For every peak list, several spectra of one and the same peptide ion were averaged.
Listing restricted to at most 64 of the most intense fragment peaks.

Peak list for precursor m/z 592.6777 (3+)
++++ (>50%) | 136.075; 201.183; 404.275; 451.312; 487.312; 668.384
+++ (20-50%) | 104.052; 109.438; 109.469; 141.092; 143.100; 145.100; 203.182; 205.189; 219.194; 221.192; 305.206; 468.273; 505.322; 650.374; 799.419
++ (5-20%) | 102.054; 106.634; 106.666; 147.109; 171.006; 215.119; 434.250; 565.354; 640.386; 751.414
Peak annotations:
451.312	y1
565.354	y2
751.414	y4
404.275	b1
505.322	b2
668.384	b3
799.419	b4
487.312	b2-H2O
650.374	b3-H2O
640.386	a3
102.054	immonium E
104.052	immonium M
136.075	immonium Y
305.206	whole tag
ID: [iTRAQ8plex]-VTYMLIGENK[iTRAQ8plex]
Conf.: 99%
Modified residues: an iTRAQ 8-plex tag on the N-terminus and an iTRAQ 8-plex tag on K10; Formula: C66[13C]14H134N18[15N]2O22S; Explained intensity: 56%; Order not fixed by the main ion series: G7-E8

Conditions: Origin (species): Arabidopsis thaliana. Fragmentation used: HCD.